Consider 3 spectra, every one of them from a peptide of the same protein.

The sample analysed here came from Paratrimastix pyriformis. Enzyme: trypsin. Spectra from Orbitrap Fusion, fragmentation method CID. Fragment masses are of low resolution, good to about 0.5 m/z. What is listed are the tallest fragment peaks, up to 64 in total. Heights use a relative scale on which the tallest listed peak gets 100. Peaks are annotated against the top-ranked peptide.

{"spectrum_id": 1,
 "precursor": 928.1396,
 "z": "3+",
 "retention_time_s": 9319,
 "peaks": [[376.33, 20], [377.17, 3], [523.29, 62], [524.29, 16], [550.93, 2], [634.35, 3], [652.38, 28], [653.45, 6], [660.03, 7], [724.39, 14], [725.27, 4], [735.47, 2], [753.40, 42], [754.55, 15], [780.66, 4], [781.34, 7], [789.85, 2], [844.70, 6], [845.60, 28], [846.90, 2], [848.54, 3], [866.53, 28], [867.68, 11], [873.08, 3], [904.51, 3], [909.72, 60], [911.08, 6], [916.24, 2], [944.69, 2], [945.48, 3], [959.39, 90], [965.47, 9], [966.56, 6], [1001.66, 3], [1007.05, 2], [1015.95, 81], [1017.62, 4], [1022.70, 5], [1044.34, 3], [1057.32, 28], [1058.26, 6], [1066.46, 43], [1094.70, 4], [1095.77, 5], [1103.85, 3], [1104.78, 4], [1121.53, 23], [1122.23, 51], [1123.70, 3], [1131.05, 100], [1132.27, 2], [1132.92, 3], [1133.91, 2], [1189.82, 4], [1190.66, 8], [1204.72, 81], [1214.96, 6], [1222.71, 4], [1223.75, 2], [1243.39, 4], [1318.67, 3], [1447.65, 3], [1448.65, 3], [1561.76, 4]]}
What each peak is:
mz,ion
376.33,y1
523.29,y2
652.38,y3
753.40,y4
866.53,y5
965.47,y6
1094.70,y7
1222.71,y8
904.51,b5
1318.67,b9
1447.65,b10
909.72,b13(2+)
959.39,b14(2+)
1015.95,b15(2+)
1066.46,b16(2+)
634.35,y3-18
735.47,y4-18
848.54,y5-18
1121.53,b17-18(2+)
1057.32,b16-18(2+) or b16-17(2+)
524.29,y2 13C
653.45,y3 13C
754.55,y4 13C
867.68,y5 13C
966.56,y6 13C
1223.75,y8 13C
1448.65,b10 13C
Ranking:
* [+229.1629]-HFDC[+57.0215]DLTAEELQEVITEFK[+229.1629] (confidence 99%)

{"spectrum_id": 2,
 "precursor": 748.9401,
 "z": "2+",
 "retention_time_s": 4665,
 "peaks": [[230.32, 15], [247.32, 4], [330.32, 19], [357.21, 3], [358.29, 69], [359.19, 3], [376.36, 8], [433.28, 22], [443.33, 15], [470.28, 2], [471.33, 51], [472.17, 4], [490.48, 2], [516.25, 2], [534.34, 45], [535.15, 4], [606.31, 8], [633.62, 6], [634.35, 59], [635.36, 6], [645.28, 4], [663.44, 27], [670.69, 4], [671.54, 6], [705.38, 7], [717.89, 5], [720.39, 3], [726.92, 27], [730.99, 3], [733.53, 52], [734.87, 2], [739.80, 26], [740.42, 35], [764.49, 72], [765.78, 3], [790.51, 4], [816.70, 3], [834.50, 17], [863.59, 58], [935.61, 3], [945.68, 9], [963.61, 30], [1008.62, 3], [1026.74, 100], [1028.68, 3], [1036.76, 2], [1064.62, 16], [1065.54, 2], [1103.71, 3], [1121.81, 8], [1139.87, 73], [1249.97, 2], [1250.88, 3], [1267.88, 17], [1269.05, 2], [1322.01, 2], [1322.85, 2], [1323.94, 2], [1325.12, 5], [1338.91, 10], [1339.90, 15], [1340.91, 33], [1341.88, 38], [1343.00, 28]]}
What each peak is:
mz,ion
376.36,y1
433.28,y2
534.34,y3
663.44,y4
764.49,y5
863.59,y6
1026.74,y7
1139.87,y8
358.29,b1
471.33,b2
634.35,b3
733.53,b4
834.50,b5
963.61,b6
1064.62,b7
1008.62,y7-18
945.68,b6-18
1103.71,b8-18
330.32,a1
443.33,a2
606.31,a3
935.61,a6
740.42,p-18(2+)
359.19,b1 13C
472.17,b2 13C
535.15,y3 13C
635.36,b3 13C
1065.54,b7 13C
Ranking:
* [+229.1629]-QIYVTETGK[+229.1629] (confidence 99%)

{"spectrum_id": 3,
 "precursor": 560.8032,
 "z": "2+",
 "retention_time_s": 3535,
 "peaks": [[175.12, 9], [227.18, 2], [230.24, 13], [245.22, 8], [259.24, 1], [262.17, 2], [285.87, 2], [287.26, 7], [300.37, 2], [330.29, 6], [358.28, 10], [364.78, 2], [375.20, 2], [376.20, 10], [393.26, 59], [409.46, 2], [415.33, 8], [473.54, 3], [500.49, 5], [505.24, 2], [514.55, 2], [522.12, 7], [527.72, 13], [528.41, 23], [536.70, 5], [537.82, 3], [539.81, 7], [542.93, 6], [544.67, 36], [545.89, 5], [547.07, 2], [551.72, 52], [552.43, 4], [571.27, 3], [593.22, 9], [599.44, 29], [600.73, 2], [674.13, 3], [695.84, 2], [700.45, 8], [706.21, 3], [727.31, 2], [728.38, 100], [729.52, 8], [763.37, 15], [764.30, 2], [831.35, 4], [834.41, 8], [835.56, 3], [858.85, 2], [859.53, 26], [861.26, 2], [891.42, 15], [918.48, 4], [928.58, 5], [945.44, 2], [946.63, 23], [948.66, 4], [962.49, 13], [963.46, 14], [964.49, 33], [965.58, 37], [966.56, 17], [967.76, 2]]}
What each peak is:
mz,ion
175.12,y1
262.17,y2
393.26,y3
593.22,y5
763.37,y7
834.41,y8
287.26,b1
358.28,b2
415.33,b3
528.41,b4
599.44,b5
728.38,b6
859.53,b7
946.63,b8
245.22,y2-17
376.20,y3-17
505.24,y4-17
928.58,b8-18
259.24,a1
330.29,a2
500.49,a4
700.45,a6
551.72,p-18(2+)
729.52,b6 13C
764.30,y7 13C
835.56,y8 13C
Ranking:
* [+229.1629]-GAGLAEMSR (confidence 99%)

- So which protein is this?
  pyruvate, phosphate dikinase (PAPYR_9710, A0ABQ8UCJ7).

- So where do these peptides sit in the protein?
  GAGLAEMSR (47-55), HFDCDLTAEELQEVITEFK (184-202), QIYVTETGK (203-211).

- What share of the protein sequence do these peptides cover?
  They cover 37 of 1028 residues (4%).